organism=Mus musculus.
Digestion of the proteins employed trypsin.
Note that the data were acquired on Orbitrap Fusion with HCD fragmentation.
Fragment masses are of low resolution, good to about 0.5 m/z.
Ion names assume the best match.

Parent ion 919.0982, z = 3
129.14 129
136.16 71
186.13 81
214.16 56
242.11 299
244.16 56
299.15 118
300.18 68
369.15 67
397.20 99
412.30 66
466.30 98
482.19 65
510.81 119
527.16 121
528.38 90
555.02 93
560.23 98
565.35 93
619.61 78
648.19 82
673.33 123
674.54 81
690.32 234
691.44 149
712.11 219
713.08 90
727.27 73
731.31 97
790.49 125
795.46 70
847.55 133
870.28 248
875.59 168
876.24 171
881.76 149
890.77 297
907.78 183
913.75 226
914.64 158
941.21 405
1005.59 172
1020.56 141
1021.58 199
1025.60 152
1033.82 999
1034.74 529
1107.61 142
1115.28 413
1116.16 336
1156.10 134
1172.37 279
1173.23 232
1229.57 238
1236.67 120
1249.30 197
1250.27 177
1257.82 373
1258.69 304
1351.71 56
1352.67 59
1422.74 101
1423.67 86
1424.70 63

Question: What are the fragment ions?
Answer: y19++ 1033.82; y20++ 1115.28; y17++ 941.21; y23++ 1257.82; b2 242.11; y16++ 890.77; y21++ 1172.37; y22++ 1229.57; b6 690.32; y12++ 712.11; b8 or y24-H2O+++ 875.59; y24+++ or y16-H2O++ 881.76; y9 1107.61; y8 1020.56; y1-H2O 129.14; b6-NH3 673.33; b5 527.16; y10 1236.67; y8++ 510.81; b3 299.15; y12 1422.74; y3 466.30; y4 565.35; y12 M+1 1423.67; imm(Y) 136.16; y11 M+1 1352.67; a2 214.16; y11 1351.71

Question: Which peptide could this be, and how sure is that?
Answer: [+42.0106]-AQGNNYGQTSNGVADESPNMLVYRK, 99%

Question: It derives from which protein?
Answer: Regulator of G-protein signaling 7 (Rgs7, O54829), residues 2 to 26.

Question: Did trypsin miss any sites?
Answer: 1, C-terminal to R24.